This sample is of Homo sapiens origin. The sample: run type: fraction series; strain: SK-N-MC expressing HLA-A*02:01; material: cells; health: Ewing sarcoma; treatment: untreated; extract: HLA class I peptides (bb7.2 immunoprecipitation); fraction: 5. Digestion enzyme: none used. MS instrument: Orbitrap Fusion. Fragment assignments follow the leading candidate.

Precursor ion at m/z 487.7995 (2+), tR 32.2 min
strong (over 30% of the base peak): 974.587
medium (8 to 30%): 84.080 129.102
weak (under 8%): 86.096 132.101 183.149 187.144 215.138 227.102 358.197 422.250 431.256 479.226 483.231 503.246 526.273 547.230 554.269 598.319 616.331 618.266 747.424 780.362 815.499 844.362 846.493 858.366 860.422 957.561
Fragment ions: 132.101 is y1+, 747.424 is y7+, 846.493 is y8+, 422.250 is b8++, 974.587 is parent+, 84.080 is immonium K-NH3, 86.096 is immonium L/I
Best candidate: KVADSKTLL
Posterior probability: 90%
Modified residues: none | Elemental formula: C43H79N11O14 | Calculated monoisotopic mass: 973.5808 Da | Error: +3.7 ppm | Bond coverage: 3 of 8 | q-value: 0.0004 | From protein: Ribonuclease H2 subunit A (RNASEH2A, O75792) | Residues: 64-72 | Order not fixed by the main ion series: A3-L8